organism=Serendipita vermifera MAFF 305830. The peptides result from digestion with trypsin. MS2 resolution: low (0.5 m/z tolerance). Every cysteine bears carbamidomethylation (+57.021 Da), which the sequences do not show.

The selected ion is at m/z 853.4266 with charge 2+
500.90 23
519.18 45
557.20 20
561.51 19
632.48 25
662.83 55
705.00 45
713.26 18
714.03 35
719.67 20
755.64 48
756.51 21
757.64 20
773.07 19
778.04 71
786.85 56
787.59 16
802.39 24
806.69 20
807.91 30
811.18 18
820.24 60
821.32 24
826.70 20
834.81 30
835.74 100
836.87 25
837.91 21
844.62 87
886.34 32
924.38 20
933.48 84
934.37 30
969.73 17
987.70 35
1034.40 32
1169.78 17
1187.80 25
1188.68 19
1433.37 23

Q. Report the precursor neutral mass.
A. Applying (m/z − 1.00728) × 2 yields 1704.839 Da.

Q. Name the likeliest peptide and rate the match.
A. SGKDANTVLTSIHTFD
How sure: very high, 99%

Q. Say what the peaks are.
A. y4 519.18, y5 632.48, b13++ 662.83, b15++ 786.85, y7-H2O 802.39, y7 820.24, y7 13C 821.32, p-H2O++ 844.62, b9 886.34, y8 933.48, y8 13C 934.37, b10 987.70, b12-H2O 1169.78, b12 1187.80, b12 13C 1188.68

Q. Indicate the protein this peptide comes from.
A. Glucoamylase (M408DRAFT_328496, A0A0C2WVD7), residues 332 to 347.

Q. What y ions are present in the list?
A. y4, y5, y7 and y8.